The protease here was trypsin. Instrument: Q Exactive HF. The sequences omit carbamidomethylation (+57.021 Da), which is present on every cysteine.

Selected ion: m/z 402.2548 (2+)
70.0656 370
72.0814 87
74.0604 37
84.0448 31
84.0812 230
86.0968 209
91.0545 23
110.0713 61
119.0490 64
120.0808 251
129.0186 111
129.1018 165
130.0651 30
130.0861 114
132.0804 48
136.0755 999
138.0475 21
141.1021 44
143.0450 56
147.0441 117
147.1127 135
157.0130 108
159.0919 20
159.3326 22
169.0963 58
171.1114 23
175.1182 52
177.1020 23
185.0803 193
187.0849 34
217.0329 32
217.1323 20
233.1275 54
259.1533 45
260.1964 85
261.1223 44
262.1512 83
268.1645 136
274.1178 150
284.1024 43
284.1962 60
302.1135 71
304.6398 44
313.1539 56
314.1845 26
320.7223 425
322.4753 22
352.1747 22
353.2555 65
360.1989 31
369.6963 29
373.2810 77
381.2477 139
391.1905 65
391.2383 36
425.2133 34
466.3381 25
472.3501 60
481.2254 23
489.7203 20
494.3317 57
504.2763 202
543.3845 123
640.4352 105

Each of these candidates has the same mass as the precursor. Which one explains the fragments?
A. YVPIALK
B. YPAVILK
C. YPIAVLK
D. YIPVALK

B, peptide YPAVILK.

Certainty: very strong
Fragment assignments:
  70.0656 P immonium
  72.0814 V immonium
  84.0812 K-NH3 immonium
  86.0968 L/I immonium
  129.1018 y1-H2O
  130.0861 y1-NH3
  136.0755 Y immonium
  141.1021 int PA-CO
  147.1127 y1
  169.0963 int PA
  171.1114 int AV
  233.1275 a2
  260.1964 y2
  261.1223 b2
  268.1645 int PAV
  284.1962 int AVI
  320.7223 y6 2+
  373.2810 y3
  381.2477 int PAVI
  472.3501 y4
  494.3317 int PAVIL
  543.3845 y5
  640.4352 y6